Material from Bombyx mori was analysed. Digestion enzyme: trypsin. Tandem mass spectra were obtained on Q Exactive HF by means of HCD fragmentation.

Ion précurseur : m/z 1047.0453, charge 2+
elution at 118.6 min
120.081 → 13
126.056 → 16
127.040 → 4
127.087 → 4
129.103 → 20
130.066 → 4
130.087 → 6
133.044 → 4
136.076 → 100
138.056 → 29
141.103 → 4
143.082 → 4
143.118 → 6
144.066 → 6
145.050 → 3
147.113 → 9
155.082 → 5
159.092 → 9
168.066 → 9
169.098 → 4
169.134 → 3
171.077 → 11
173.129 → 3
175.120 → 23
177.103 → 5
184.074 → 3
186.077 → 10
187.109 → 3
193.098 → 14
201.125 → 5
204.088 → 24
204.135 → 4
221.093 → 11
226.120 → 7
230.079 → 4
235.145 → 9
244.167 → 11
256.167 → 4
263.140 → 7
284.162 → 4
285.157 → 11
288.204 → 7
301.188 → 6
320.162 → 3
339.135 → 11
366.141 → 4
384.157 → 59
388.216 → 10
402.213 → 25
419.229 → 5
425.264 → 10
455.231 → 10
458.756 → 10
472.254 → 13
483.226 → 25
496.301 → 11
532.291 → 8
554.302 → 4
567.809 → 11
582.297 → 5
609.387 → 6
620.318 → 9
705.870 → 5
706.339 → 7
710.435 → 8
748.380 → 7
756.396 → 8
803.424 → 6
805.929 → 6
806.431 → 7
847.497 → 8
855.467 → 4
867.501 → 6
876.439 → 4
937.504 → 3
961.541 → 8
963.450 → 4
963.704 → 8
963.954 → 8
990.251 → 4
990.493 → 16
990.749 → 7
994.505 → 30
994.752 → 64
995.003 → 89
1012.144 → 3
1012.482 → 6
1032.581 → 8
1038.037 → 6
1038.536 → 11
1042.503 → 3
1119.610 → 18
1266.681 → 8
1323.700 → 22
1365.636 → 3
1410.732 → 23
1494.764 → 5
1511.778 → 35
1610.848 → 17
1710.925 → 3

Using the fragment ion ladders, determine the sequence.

Given a precursor m/z of 1047.0453 and a charge of 2+, the neutral mass equals 2092.076 Da.

For the y series, read from the C-terminus and start from water plus a proton (19.018):
y1 175.120: +156.102 = R
y2 288.204: +113.084 = L/I
y3 425.264: +137.060 = H
y4 496.301: +71.037 = A
y5 609.387: +113.086 = L/I
y6 710.435: +101.048 = T
y7 847.497: +137.062 = H
y8 961.541: +114.044 = N
y9 1032.581: +71.040 = A
y10 1119.610: +87.029 = S
y11 1266.681: +147.071 = F
y12 1323.700: +57.019 = G
y13 1410.732: +87.032 = S
y14 1511.778: +101.046 = T
y15 1610.848: +99.070 = V
From the last y ion to the whole peptide (MH+): 482.24 = an unread stretch

b ions in order from the N-terminus, measured from a proton (1.007):
b2 221.093: +220.086 = a gap consistent with G + Y
b3 384.157: +163.064 = Y
b4 483.226: +99.069 = V
b5 582.297: +99.071 = V

These singly charged ions give only part of the sequence: [220.086]YVVTSGFSANHTLAHLR. L stands for leucine or isoleucine, which have the same mass.

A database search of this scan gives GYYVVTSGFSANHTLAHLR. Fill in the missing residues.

Gap 220.086 -> GY (220.085)
Its calculated mass is 2092.049 Da, and the precursor gives 2092.076.

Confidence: almost certain
Annotated peaks: 120.081 F immonium; 136.076 Y immonium; 173.129 int(VT-CO); 175.120 y1; 193.098 a2; 201.125 int(VT); 221.093 b2; 235.145 int(YV-CO); 263.140 int(YV); 288.204 y2; 384.157 b3; 425.264 y3; 455.231 a4; 483.226 b4; 496.301 y4; 554.302 a5; 582.297 b5; 609.387 y5; 705.870 y13++; 710.435 y6; 756.396 y14++; 805.929 y15++; 806.431 y15++ M+1; 847.497 y7; 855.467 y16++; 961.541 y8; 1032.581 y9; 1038.037 precursor-H2O++; 1038.536 precursor-H2O++ M+1; 1119.610 y10; 1266.681 y11; 1323.700 y12; 1365.636 b13-H2O; 1410.732 y13; 1494.764 y14-NH3; 1511.778 y14; 1610.848 y15